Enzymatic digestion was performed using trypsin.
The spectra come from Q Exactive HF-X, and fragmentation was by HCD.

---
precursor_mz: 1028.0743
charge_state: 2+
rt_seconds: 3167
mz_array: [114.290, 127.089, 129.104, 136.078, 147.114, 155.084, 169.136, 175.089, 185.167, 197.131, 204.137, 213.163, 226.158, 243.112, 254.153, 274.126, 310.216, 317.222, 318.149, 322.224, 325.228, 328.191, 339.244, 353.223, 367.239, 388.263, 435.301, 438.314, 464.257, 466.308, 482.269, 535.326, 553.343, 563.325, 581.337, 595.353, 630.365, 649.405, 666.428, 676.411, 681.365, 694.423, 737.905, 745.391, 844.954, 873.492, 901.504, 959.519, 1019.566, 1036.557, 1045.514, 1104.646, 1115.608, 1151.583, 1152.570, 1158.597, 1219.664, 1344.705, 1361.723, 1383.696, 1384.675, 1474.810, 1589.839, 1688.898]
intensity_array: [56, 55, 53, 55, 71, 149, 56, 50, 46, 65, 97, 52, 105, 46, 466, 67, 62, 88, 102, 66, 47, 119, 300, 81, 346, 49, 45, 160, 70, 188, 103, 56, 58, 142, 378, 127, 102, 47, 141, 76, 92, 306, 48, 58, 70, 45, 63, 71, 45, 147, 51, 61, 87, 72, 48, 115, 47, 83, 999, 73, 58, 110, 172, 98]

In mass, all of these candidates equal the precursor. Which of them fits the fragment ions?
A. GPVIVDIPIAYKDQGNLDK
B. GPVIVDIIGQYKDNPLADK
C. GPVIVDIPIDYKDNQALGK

Answer: C
Count of matched b and y ions: 16 for A, 15 for B and 23 for C.

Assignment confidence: near certain, 99%
Assignments: 1361.723 [y12+] | 254.153 [b3+] | 581.337 [b6+] | 367.239 [b4+] | 694.423 [b7+] | 339.244 [a4+] | 466.308 [b5+] | 1589.839 [y14+] | 438.314 [a5+] | 155.084 [b2+] | 1036.557 [y9+] | 563.325 [b6-H2O+] | 666.428 [a7+] | 328.191 [int(IVD)] | 1474.810 [y13+] | 226.158 [a3+] | 630.365 [y6+] | 1688.898 [y15+] | 204.137 [y2+] | 681.365 [y12++] | 317.222 [y3+] | 1344.705 [y12-NH3+] | 676.411 [b7-H2O+] | 1151.583 [y10+] | 147.114 [y1+] | 844.954 [y15++] | 197.131 [int(PV)] | 901.504 [y16++] | 310.216 [int(PVI)] | 553.343 [a6+] | 745.391 [y7+] | 169.136 [int(PV-CO)] | 136.078 [immonium Y] | 127.089 [a2+] | 129.104 [y1-H2O+] | 213.163 [int(VI)] | 388.263 [y4+] | 737.905 [y13++] | 185.167 [int(VI-CO)] | 243.112 [int(NQ)] | 1019.566 [precursor-NH3++] | 873.492 [y8+]